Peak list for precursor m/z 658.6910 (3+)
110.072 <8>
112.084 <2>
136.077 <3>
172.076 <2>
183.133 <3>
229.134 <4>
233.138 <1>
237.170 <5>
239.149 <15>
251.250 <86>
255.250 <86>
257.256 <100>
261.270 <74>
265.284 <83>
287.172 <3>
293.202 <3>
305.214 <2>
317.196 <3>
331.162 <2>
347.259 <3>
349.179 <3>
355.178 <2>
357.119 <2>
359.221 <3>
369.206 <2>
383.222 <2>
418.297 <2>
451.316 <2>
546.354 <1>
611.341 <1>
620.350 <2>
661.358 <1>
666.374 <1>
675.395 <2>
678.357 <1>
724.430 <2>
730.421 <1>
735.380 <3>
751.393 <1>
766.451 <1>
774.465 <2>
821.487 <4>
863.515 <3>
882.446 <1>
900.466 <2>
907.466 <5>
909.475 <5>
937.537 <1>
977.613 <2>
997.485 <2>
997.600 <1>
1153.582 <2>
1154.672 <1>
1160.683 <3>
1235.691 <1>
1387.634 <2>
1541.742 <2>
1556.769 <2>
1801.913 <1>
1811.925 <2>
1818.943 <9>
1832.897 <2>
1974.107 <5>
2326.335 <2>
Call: [TMTpro]-LSDDFDRPLC[Carbamidomethyl]K[TMTpro], highly likely, 90%
PTMs: a TMTpro tag on the N-terminus, carbamidomethylation on C10 and a TMTpro tag on K11
Calculated monoisotopic mass: 1973.0537 Da
Precursor error: -1.3 ppm
Bond coverage: 9 of 10
Precursor neutral mass: 1973.051 Da
Annotated peaks:
110.072 <8> [unknown]
112.084 <2> [unknown]
136.077 <3> [unknown]
172.076 <2> [unknown]
183.133 <3> [unknown]
229.134 <4> [unknown]
233.138 <1> [unknown]
237.170 <5> [unknown]
239.149 <15> [unknown]
251.250 <86> [unknown]
255.250 <86> [unknown]
257.256 <100> [unknown]
261.270 <74> [unknown]
265.284 <83> [unknown]
287.172 <3> [unknown]
293.202 <3> [unknown]
305.214 <2> [whole tag]
317.196 <3> [unknown]
331.162 <2> [unknown]
347.259 <3> [unknown]
349.179 <3> [unknown]
355.178 <2> [unknown]
357.119 <2> [unknown]
359.221 <3> [unknown]
369.206 <2> [unknown]
383.222 <2> [unknown]
418.297 <2> [b1+]
451.316 <2> [y1+]
546.354 <1> [unknown]
611.341 <1> [y2+]
620.350 <2> [b3+]
661.358 <1> [unknown]
666.374 <1> [unknown]
675.395 <2> [unknown]
678.357 <1> [unknown]
724.430 <2> [y3+]
730.421 <1> [unknown]
735.380 <3> [b4+]
751.393 <1> [unknown]
766.451 <1> [unknown]
774.465 <2> [unknown]
821.487 <4> [y4+]
863.515 <3> [unknown]
882.446 <1> [b5+]
900.466 <2> [unknown]
907.466 <5> [unknown]
909.475 <5> [unknown]
937.537 <1> [unknown]
977.613 <2> [unknown]
997.485 <2> [b6+]
997.600 <1> [unknown]
1153.582 <2> [b7+]
1154.672 <1> [unknown]
1160.683 <3> [unknown]
1235.691 <1> [unknown]
1387.634 <2> [unknown]
1541.742 <2> [unknown]
1556.769 <2> [y10+]
1801.913 <1> [unknown]
1811.925 <2> [unknown]
1818.943 <9> [unknown]
1832.897 <2> [unknown]
1974.107 <5> [unknown]
2326.335 <2> [unknown]

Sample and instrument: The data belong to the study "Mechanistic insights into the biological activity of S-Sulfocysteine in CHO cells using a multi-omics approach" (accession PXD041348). The sample was prepared from Cricetulus griseus. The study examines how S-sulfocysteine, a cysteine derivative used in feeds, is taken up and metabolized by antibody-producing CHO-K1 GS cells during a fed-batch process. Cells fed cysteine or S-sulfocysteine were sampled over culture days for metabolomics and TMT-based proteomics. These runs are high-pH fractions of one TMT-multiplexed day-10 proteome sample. Digested with trypsin. MS/MS acquired on timsTOF Pro.